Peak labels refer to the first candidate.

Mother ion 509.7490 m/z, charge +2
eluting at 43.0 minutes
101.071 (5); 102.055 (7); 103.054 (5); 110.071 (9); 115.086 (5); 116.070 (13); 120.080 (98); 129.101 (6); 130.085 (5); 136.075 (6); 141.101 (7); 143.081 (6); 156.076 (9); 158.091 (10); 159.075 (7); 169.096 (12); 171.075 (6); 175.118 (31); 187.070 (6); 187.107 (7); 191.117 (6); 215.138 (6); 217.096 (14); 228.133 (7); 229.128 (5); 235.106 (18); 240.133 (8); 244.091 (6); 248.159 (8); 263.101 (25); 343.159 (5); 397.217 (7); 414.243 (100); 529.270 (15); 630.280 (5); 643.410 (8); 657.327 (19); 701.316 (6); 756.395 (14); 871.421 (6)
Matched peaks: imm(Q) = 101.071; int(AA-CO) = 115.086; imm(F) = 120.080; int(PA-CO) = 141.101; int(AA) = 143.081; y1-NH3 = 158.091; int(PA) = 169.096; y1 = 175.118; int(VQ) = 228.133; y2-NH3 = 229.128; a2 = 235.106; int(PAA) = 240.133; int(QD) = 244.091; b2 = 263.101; int(DVQ) = 343.159; y4-NH3 = 397.217; y4 = 414.243; y5 = 529.270; y6 = 657.327; y7 = 756.395; y8 = 871.421
Ranked matches:
* FDVQDPAAR (0.99)
Mods: none
Precursor error: -4.4 ppm
From protein: NTF2-related export protein (bma-ran-4, A0A0J9XUC7)
Precursor neutral mass: 1017.483 Da

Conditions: This sample is of Brugia malayi origin. The sample: material: microfilariae; time: microfilariae; treatment: PNGase F deglycosylation in 18O water; extract: total tryptic peptides (no enrichment). Enzyme used for proteolysis: trypsin. Instrument and fragmentation method: Q Exactive, HCD.